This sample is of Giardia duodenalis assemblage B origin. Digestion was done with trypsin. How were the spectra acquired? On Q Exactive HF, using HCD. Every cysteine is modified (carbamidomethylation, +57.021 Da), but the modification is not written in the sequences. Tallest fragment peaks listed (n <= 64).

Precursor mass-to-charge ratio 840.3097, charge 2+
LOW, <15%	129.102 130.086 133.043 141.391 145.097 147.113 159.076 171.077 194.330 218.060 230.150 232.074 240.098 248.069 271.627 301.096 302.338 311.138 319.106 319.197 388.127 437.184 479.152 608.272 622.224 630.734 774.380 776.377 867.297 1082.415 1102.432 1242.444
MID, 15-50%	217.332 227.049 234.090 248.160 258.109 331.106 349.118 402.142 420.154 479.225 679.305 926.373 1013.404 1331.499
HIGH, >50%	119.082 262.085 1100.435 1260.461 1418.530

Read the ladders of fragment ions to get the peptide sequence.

At charge 2+, a precursor m/z of 840.3097 gives a neutral mass of 1678.605 Da.

The y series goes from the C-terminus, and its starting value is water plus a proton (19.018):
y1 147.113: +128.095 = K
y2 248.160: +101.047 = T
y3 319.197: +71.037 = A
y4 479.225: +160.028 = C(+57.02)
y5 608.272: +129.047 = E
y6 679.305: +71.033 = A
y8 926.373: +247.068 = a gap that may be C(+57.02) + S (this step gives no order)
y9 1013.404: +87.031 = S
y10 1100.435: +87.031 = S
y11 1260.461: +160.026 = C(+57.02)
y12 1331.499: +71.038 = A
y13 1418.530: +87.031 = S
Subtracting the last y ion from MH+: 261.08 = a gap that may be C(+57.02) + T, or M(+15.99) + N (this step gives no order)

Take a proton (1.007) as the start and read the b series from the N-terminus:
b2 262.085: +261.078 = a gap that may be C(+57.02) + T, or M(+15.99) + N (this step gives no order)
b3 349.118: +87.033 = S
b4 420.154: +71.036 = A

Reading, N- to C-terminus: (261.078 Da)SACSS(247.068 Da)AECATK (unresolved stretches are given as masses).

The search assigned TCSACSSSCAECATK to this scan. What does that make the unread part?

TC(+57.02) weighs 261.078, for the gap of 261.078.
SC(+57.02) weighs 247.063, for the gap of 247.068.
Peptide mass: 1678.606 Da (calculated).

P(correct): 0.99
What each peak is:
m/z 147.113: y1+
m/z 248.160: y2+
m/z 319.197: y3+
m/z 479.225: y4+
m/z 608.272: y5+
m/z 679.305: y6+
m/z 926.373: y8+
m/z 1013.404: y9+
m/z 1100.435: y10+
m/z 1260.461: y11+
m/z 630.734: y11++
m/z 1331.499: y12+
m/z 1418.530: y13+
m/z 262.085: b2+
m/z 349.118: b3+
m/z 420.154: b4+
m/z 129.102: y1-H2O+
m/z 130.086: y1-NH3+
m/z 230.150: y2-H2O+
m/z 1082.415: y10-H2O+
m/z 1242.444: y11-H2O+
m/z 622.224: y11-NH3++
m/z 331.106: b3-H2O+
m/z 402.142: b4-H2O+
m/z 234.090: a2+
m/z 159.076: internal SA
m/z 232.074: internal AC
m/z 248.069: internal CS
m/z 301.096: internal CSA-H2O
m/z 319.106: internal CSA
m/z 133.043: C(cam) immonium